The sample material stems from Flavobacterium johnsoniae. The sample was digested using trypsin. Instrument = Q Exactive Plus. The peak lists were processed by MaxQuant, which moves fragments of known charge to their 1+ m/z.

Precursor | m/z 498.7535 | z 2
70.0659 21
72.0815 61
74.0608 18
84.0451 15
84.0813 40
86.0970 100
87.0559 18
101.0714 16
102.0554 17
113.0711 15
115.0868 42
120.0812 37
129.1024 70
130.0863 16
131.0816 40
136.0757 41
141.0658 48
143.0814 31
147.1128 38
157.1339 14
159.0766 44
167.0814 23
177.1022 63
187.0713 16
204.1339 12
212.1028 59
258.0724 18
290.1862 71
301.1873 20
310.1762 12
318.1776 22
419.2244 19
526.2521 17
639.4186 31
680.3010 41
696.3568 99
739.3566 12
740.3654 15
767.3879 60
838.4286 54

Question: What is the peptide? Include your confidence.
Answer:
* GTAAGLDTYK (prob. 0.99)

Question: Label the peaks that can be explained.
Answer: T immonium 74.0608, K-NH3 immonium 84.0813, L/I immonium 86.0970, AA-CO internal 115.0868, y1-H2O 129.1024, y1-NH3 130.0863, a2 131.0816, Y immonium 136.0757, b2-H2O 141.0658, AA internal 143.0814, y1 147.1128, b2 159.0766, b3-H2O 212.1028, y2 310.1762, y4 526.2521, y6 696.3568, y7 767.3879, y8 838.4286

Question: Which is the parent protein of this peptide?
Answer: CubicO group peptidase, beta-lactamase class C family (SAMN05444388_11120, A0A1M5T7T5), residues 383 to 392 (not unique: other genes encoding it, 1).

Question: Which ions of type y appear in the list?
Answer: y1, y2, y4, y6, y7 and y8.

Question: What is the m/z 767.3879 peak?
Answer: m/z 767.3879: y7, the last 7 residues (AGLDTYK), charge 1+.

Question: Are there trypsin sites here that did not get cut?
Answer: None.